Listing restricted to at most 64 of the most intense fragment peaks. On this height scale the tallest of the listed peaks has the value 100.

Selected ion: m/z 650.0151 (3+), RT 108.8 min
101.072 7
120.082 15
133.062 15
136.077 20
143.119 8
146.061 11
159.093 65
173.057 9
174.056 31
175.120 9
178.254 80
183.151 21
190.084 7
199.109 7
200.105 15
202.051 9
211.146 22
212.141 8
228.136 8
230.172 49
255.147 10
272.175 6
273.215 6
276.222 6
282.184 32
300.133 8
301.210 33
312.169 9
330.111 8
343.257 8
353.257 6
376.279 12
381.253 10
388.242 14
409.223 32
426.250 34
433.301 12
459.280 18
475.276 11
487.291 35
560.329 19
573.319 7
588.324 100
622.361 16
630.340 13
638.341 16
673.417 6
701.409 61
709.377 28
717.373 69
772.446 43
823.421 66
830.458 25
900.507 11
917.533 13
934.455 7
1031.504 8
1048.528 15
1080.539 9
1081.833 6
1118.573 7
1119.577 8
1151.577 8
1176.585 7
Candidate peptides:
1. (+229.16)-GTAELAQW(+31.99)ISGFPGPR (0.90)
Formula: C85[13C]4H135N22[15N]O26
Theoretical neutral mass: 1947.0053 Da
Precursor mass error: +9.3 ppm
Protein's organism: Desulfitobacterium hafniense
Peak assignments: imm. Q 101.072, imm. F 120.082, imm. W 159.093, y1+ 175.120, int AQ 200.105, whole tag 230.172, y2-NH3+ 255.147, y2+ 272.175, y3-NH3+ 312.169, b2+ 388.242, y4-NH3+ 409.223, y4+ 426.250, b3+ 459.280, a4+ 560.329, y5+ 573.319, b4+ 588.324, y6+ 630.340, a5+ 673.417, b5+ 701.409, y7+ 717.373, b6+ 772.446, y8+ 830.458, b7+ 900.507, y9-NH3+ 1031.504, y9+ 1048.528, b8+ 1118.573, b8+ isotope 1119.577, y10+ 1176.585

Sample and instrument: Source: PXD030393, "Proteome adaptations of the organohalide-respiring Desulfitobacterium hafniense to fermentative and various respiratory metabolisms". Origin (species): Desulfitobacterium hafniense DCB-2. Recorded for this sample: strain: DCB-2; material: cells; extract: OFF-Gel peptide fraction; fraction: 07. Protease for the digest: trypsin. Instrument and fragmentation method: Orbitrap Fusion Lumos, HCD.